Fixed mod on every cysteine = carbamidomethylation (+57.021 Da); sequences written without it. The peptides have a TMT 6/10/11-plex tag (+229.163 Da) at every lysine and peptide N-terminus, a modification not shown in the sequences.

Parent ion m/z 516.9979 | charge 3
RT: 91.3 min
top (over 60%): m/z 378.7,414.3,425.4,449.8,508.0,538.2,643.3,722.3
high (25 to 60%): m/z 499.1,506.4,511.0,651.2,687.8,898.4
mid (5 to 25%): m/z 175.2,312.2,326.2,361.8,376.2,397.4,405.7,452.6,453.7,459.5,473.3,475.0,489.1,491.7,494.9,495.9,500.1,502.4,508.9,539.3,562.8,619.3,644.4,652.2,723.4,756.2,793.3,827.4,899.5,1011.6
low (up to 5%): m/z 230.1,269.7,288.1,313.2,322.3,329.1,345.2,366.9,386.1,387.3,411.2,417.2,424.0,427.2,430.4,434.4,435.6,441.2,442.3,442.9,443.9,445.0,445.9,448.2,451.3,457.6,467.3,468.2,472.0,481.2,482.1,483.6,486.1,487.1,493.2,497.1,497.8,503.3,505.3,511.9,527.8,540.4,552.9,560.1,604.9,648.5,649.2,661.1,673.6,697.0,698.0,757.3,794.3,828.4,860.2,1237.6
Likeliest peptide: VLSNLAAILIHR
Posterior probability: 0.99
Mods: only the fixed ones
Elemental formula: C68[13C]4H126N19[15N]O17
Precursor error: +0.3 ppm
Backbone bonds with an ion: 9 of 11
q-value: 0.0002
Order taken from the database: L2-N4
Fragment ions: 538.2 = y(4) | 651.2 = y(5) | 326.2 = y(5)++ | 722.3 = y(6) | 361.8 = y(6)++ | 793.3 = y(7) | 397.4 = y(7)++ | 329.1 = b(1) | 643.3 = b(4) | 378.7 = b(5)++ | 827.4 = b(6) | 414.3 = b(6)++ | 898.4 = b(7) | 449.8 = b(7)++ | 1011.6 = b(8) | 506.4 = b(8)++ | 562.8 = b(9)++ | 1237.6 = b(10) | 687.8 = b(11)++ | 539.3 = y(4) M+1 | 644.4 = b(4) M+1 | 652.2 = y(5) M+1 | 723.4 = y(6) M+1 | 794.3 = y(7) M+1 | 828.4 = b(6) M+1 | 899.5 = b(7) M+1

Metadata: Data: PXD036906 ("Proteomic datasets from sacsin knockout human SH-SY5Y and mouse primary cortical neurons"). Sample from Mus musculus. The study asks how loss of sacsin, the protein mutated in the inherited cerebellar ataxia ARSACS, causes cellular deficits. Sacsin knockout and wild type human SH-SY5Y cells and mouse primary cortical neurons were profiled by proteome, phosphoproteome, kinome and surfaceome analyses. The single run here is a TMT-multiplexed primary neuron proteome search result that combines both genotypes. Digest: trypsin. These are CID spectra. MS2 resolution: low (0.5 m/z tolerance).